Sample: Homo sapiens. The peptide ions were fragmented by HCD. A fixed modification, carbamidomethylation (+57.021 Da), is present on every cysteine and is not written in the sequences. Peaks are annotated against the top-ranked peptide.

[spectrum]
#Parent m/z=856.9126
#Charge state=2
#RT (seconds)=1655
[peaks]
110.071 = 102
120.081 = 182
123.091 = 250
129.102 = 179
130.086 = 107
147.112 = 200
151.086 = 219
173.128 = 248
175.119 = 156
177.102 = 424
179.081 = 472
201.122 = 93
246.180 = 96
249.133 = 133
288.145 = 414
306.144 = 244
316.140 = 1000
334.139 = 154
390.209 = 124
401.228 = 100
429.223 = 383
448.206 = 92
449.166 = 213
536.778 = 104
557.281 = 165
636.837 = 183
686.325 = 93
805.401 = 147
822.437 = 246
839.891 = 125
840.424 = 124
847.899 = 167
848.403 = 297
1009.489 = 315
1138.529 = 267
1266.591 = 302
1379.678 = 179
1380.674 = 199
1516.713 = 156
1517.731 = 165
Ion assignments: 175.12 y1, 390.21 y3, 805.40 y7, 1009.49 y9, 1138.53 y10, 1266.59 y11, 1379.68 y12, 1516.71 y13, 179.08 b2-H2O, 316.14 b3-H2O, 429.22 b4-H2O, 557.28 b5-H2O, 686.33 b6-H2O, 847.90 precursor-H2O(2+), 848.40 precursor-NH3(2+), 173.13 internal VT-CO, 201.12 internal VT, 334.14 internal EGF, 110.07 imm. H, 120.08 imm. F, 1380.67 y12 M+1
Top candidate: [Acetyl]-PGHLQEGFGCVVTNR [99%]
Mods: acetylation on the N-terminus | Bonds covered: 8 of 14 | Protein match: SERPINE1 mRNA-binding protein 1 (SERBP1, Q8NC51) | Location: 2-16 | Organism: Homo sapiens | Observed mass: 1711.811 Da | Residues the ladder does not order: P1-G2, G7-F8, G9-V12, T13-N14